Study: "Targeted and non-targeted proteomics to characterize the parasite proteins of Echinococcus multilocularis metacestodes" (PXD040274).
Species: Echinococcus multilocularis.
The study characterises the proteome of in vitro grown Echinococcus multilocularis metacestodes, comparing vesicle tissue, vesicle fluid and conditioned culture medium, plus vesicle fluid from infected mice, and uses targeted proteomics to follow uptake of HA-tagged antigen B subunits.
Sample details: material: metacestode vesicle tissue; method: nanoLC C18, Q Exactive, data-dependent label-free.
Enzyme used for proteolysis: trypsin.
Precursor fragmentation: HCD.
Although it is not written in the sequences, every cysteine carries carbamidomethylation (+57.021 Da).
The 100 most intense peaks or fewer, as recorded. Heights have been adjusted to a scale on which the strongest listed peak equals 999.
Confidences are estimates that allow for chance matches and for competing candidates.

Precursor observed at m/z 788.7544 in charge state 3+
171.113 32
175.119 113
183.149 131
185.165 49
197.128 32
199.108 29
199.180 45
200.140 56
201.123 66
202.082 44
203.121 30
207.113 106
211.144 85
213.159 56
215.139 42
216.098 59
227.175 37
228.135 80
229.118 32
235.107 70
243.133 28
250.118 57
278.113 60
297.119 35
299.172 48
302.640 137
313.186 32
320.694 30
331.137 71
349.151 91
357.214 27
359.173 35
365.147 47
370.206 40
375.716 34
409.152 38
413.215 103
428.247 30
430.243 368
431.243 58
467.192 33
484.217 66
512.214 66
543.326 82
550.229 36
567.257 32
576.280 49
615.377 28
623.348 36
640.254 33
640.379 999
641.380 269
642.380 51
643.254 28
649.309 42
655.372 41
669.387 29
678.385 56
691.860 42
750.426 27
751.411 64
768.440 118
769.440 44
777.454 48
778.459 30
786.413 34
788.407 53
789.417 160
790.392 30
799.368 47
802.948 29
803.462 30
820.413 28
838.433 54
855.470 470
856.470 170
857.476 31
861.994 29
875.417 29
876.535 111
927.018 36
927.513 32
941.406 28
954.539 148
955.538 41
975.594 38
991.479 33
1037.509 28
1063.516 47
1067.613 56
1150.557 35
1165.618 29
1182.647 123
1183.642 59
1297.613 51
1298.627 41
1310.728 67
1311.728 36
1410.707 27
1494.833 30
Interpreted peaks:
mz,ion
175.119,y1
430.243,y4
543.326,y5
640.379,y6
320.694,y6++
768.440,y7
855.470,y8
954.539,y9
1067.613,y10
1182.647,y11
1310.728,y12
927.018,y17++
235.107,b2
349.151,b3
512.214,b4
643.254,b5
941.406,b8
1297.613,b11
649.309,b11++
1410.707,b12
413.215,y4-NH3
623.348,y6-NH3
750.426,y7-H2O
751.411,y7-NH3
375.716,y7-H2O++
838.433,y8-NH3
1165.618,y11-NH3
802.948,y15-H2O++
803.462,y15-NH3++
331.137,b3-H2O
790.392,b14-NH3++
207.113,a2
484.217,a4
171.113,internal PT-CO
183.149,internal PL-CO
185.165,internal LV-CO
199.108,internal PT
200.140,internal VQ-CO
201.123,internal DL-CO
202.082,internal SN
211.144,internal PL
213.159,internal LV
216.098,internal SQ
228.135,internal VQ
229.118,internal DL
250.118,internal NY-CO
278.113,internal NY
299.172,internal VQA
313.186,internal QAL
357.214,internal LKD
359.173,internal MVQ
365.147,internal SNY
409.152,internal NYM
428.247,internal ALKD
431.243,y4 isotope
641.380,y6 isotope
642.380,y6 2nd isotope
769.440,y7 isotope
856.470,y8 isotope
857.476,y8 2nd isotope
927.513,y17++ isotope
955.538,y9 isotope
1183.642,y11 isotope
1311.728,y12 isotope
Candidate: FSNYMVQALKDLVSQPLPTGR
Confidence in the match: 0.99
Formula: C106H170N28O31S
Precursor error: +4.5 ppm
Intensity explained: 77%
Bond coverage: 15 of 20
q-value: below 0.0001
Protein match: Vesicle-fusing ATPase (EmuJ_000338600, A0A068XVN1)
Protein positions: 609-629
Organism: Echinococcus multilocularis
Precursor neutral mass: 2363.241 Da
Order not fixed by the main ion series: F1-S2, V6-A8, P18-G20